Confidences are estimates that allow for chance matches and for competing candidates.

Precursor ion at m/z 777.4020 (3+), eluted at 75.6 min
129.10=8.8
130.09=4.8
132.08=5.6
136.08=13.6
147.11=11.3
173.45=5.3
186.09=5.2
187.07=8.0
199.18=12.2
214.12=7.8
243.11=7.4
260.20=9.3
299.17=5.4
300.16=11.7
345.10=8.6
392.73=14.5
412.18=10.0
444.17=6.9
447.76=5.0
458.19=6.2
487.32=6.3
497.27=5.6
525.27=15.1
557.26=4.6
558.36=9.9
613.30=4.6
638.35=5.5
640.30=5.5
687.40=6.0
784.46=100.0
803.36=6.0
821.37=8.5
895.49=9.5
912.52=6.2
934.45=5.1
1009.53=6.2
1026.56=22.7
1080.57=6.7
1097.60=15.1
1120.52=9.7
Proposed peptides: {"VNDDLTYLGELANQPEANIIK": "confident"}
Molecular formula: C102H164N26O36; Monoisotopic mass: 2329.1802 Da; Explained intensity: 92%; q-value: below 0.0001; Order taken from the database: V1-N2, T6-Y7, G9-E10, N18-I19
Fragment ions:
| m/z | ion |
|---|---|
| 147.11 | y1 |
| 260.20 | y2 |
| 487.32 | y4 |
| 558.36 | y5 |
| 687.40 | y6 |
| 784.46 | y7 |
| 392.73 | y7(2+) |
| 912.52 | y8 |
| 1026.56 | y9 |
| 1097.60 | y10 |
| 214.12 | b2 |
| 444.17 | b4 |
| 557.26 | b5 |
| 821.37 | b7 |
| 934.45 | b8 |
| 1120.52 | b10 |
| 129.10 | y1-H2O |
| 130.09 | y1-NH3 |
| 895.49 | y8-NH3 |
| 447.76 | y8-H2O(2+) |
| 1009.53 | y9-NH3 |
| 1080.57 | y10-NH3 |
| 640.30 | b6-H2O |
| 803.36 | b7-H2O |
| 186.09 | int(AN) |
| 187.07 | int(GE) |
| 243.11 | int(NQ) |
| 299.17 | int(LAN) |
| 300.16 | int(LGE) |
| 345.10 | int(NDD) |
| 412.18 | int(PEAN) |
| 458.19 | int(NDDL) |
| 525.27 | int(PEANI) |
| 638.35 | int(PEANII) |
| 136.08 | imm(Y) |

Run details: Species listed for the study: Sulfurospirillum multivorans and Sulfurospirillum cavolei NBRC 109482. The sample: material: cells; extract: crude extract, short SDS gel cleanup. Enzyme: trypsin. For these measurements the instrument was Orbitrap Fusion and fragmentation was done by HCD.